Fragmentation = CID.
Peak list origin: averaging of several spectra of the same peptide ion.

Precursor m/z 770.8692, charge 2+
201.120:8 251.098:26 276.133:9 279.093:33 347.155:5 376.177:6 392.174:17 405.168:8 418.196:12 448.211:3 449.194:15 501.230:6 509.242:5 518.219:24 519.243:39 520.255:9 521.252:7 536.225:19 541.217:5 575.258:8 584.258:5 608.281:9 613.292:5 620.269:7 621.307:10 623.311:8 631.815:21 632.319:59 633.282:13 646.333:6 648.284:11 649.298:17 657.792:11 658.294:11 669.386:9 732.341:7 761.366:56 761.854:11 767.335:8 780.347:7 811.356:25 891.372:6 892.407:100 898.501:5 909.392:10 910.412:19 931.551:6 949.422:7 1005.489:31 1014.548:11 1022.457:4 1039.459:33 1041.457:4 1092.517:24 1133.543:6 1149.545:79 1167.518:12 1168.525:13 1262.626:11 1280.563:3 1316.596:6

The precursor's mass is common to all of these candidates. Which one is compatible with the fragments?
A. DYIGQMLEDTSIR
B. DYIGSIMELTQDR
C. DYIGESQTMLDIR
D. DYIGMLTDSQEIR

DYIGSIMELTQDR, candidate B. The matched b and y ions number 7 for A, 18 for B, 7 for C and 9 for D.

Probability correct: 99%
Assignments: 201.120 int(SI) | 251.098 a2 | 279.093 b2 | 392.174 b3 | 418.196 y3 | 449.194 b4 | 501.230 y4-H2O | 518.219 b5-H2O | 519.243 y4 | 520.255 y4 iso1 | 536.225 b5 | 621.307 a6 | 623.311 y11-NH3 2+ | 631.815 y11 2+ | 632.319 y5 | 649.298 b6 | 761.366 y6 | 761.854 precursor-H2O 2+ | 780.347 b7 | 891.372 b8-H2O | 892.407 y7 | 909.392 b8 | 1005.489 y8 | 1022.457 b9 | 1092.517 y9 | 1149.545 y10 | 1262.626 y11